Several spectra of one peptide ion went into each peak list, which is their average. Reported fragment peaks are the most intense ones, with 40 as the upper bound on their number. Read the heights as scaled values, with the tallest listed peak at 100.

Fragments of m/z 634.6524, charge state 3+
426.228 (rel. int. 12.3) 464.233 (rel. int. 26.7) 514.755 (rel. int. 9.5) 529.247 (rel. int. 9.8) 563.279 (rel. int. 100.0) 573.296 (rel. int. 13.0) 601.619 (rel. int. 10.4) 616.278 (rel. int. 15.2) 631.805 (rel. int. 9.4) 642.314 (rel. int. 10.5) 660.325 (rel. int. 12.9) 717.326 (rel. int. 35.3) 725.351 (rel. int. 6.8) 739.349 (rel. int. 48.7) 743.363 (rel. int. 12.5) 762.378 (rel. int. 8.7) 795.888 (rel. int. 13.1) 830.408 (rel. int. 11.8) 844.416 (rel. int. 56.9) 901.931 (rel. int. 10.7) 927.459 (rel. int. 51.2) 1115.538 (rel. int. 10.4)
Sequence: VDPISQFSTPITSHMNK
Match confidence: 99%
Not ruled out: -
Formula: C83H132N22O27S
Monoisotopic mass: 1900.9353 Da
Fragment assignments: y15+++ 563.279; y15++ 844.416; y8 927.459; y13++ 739.349; y6 717.326; y8++ 464.233; y5 616.278; y14++ 795.888; internal PISQF 573.296; internal PISQFS 660.325; internal PISQ 426.228; y7 830.408; y16++ 901.931; y16+++ 601.619; y10 1115.538; y4 529.247; y9++ 514.755; y11++ 631.805

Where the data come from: The sample material stems from Zea mays. Fragmentation method: CID.